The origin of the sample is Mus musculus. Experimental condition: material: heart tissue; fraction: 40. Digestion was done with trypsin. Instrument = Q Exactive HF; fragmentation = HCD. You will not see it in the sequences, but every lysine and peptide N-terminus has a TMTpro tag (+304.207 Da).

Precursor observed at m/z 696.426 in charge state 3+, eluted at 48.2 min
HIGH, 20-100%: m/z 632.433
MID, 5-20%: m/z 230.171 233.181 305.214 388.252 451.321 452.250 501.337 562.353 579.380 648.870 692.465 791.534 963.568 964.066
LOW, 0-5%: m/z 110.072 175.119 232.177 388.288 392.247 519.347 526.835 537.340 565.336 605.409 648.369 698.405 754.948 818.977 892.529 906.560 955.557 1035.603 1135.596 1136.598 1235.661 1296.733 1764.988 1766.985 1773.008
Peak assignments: {"451.32": "y1 +K", "579.38": "y2 +Q", "692.47": "y3 +L", "791.53": "y4 +V", "906.56": "y5 +D", "1035.60": "y6 +E", "392.25": "b1 +S", "526.84": "b4^2 +LKD", "1296.73": "b6 +ED", "648.87": "b6^2", "698.41": "b7^2 +V", "754.95": "b8^2 +L", "818.98": "b9^2 +Q", "562.35": "y2-NH3", "305.21": "cleaved tag"}
Rank 1: SLKDEDVLQK 0.99
Monoisotopic mass: 2086.2456 Da | Share of listed intensity explained: 29% | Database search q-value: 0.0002 | Taxon: Mus musculus